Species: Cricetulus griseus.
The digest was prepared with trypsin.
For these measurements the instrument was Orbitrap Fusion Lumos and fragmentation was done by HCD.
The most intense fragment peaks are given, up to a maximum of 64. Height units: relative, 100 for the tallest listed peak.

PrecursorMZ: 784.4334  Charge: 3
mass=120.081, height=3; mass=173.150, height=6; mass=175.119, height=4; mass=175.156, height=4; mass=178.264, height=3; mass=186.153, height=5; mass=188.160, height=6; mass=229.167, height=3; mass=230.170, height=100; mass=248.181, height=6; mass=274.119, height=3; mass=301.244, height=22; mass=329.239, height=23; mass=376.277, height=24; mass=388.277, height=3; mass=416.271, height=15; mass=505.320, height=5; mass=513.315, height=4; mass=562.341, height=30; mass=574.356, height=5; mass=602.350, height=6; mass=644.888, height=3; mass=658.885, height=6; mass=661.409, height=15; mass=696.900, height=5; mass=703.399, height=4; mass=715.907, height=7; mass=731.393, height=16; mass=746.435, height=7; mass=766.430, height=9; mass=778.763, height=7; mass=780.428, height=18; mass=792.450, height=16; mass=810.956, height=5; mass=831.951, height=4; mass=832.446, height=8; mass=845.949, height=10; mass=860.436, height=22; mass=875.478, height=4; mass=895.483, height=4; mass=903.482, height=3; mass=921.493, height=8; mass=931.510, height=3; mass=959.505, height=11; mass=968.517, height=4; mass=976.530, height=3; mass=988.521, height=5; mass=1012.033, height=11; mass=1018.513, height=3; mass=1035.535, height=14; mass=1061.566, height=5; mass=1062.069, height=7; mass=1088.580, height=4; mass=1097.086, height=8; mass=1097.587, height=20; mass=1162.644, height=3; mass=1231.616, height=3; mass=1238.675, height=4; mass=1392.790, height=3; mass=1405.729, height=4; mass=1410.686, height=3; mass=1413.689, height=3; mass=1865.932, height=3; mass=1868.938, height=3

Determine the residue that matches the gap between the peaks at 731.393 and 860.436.
The two peaks differ by 129.043; this matches glutamate (E), residue mass 129.043.

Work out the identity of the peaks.
376.277 (y1 +K(+229.16)), 505.320 (y2 +E), 562.341 (y3 +G), 661.409 (y4 +V), 792.450 (y5 +M), 921.493 (y6 +E), 1035.535 (y7 +N), 1392.790 (y8 +K(+229.16)), 696.900 (y8^2), 746.435 (y9^2 +V), 810.956 (y10^2 +E), 875.478 (y11^2 +E), 968.517 (y12^2 +W), 1012.033 (y13^2 +S), 329.239 (b1 +(+229.16)-V), 416.271 (b2 +S), 602.350 (b3 +W), 731.393 (b4 +E), 860.436 (b5 +E), 959.505 (b6 +V), 658.885 (b7^2 +K(+229.16)), 715.907 (b8^2 +N), 780.428 (b9^2 +E), 845.949 (b10^2 +M), 895.483 (b11^2 +V), 988.521 (b13^2 +GE), 903.482 (y6-H2O), 1018.513 (y7-NH3), 301.244 (a1), 388.277 (a2), 574.356 (a3), 703.399 (a4), 832.446 (a5), 931.510 (a6), 778.763 (p-NH3^3), 274.119 (internal SW), 230.170 (tag ion)

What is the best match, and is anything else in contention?
#1 (+229.16)-VSWEEVK(+229.16)NEMVGEK(+229.16): very strong

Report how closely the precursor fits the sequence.
The computed m/z is 784.4343; the error is therefore -1.2 ppm.

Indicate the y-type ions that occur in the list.
y1, y2, y3, y4, y5, y6, y7, y8, y9, y10, y11, y12 and y13.